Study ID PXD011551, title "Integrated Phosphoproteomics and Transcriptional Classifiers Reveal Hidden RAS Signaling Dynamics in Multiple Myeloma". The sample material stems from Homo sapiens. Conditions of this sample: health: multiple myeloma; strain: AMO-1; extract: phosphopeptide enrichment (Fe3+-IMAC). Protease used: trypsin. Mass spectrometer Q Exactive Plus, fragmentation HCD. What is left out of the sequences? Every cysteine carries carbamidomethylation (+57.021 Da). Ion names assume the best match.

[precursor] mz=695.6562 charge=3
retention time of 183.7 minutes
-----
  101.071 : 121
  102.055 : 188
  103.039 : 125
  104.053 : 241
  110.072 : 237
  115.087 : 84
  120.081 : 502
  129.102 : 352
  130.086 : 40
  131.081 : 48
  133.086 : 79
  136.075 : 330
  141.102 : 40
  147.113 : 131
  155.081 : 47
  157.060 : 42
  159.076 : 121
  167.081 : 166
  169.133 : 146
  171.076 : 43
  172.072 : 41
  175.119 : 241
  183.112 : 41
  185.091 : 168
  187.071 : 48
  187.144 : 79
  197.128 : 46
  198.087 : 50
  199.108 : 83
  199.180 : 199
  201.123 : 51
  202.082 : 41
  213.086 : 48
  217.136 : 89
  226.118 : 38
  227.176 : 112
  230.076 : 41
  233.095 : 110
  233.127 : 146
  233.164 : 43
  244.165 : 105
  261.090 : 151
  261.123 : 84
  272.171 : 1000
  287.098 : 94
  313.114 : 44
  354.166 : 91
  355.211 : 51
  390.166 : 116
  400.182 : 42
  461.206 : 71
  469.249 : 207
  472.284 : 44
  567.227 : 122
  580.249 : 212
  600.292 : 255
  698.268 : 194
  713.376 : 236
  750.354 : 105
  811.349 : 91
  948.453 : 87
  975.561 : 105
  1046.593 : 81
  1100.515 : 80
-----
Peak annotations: 101.071 (Q immonium); 104.053 (M immonium); 175.119 (y1+); 199.180 (a2+); 227.176 (b2+); 272.171 (y2+); 287.098 (int. GND); 355.211 (y3-H3PO4+); 400.182 (int. LGND); 469.249 (y4-H3PO4+); 567.227 (y4+); 600.292 (y5-H3PO4+); 698.268 (y5+); 713.376 (y6-H3PO4+); 811.349 (y6+)
Candidate: LLSNSQTLGNDMLMNT[Phospho]PR (probable)
Elemental formula: C82H142N25O32PS2
Calculated monoisotopic mass: 2083.9432 Da
Bond coverage: 6 of 17
From protein: TIMELESS-interacting protein (TIPIN, Q9BVW5)
Location: 218-235
Taxon: Homo sapiens
Observed mass: 2083.947 Da
Residues the ladder does not order: S3-M12, N15-T16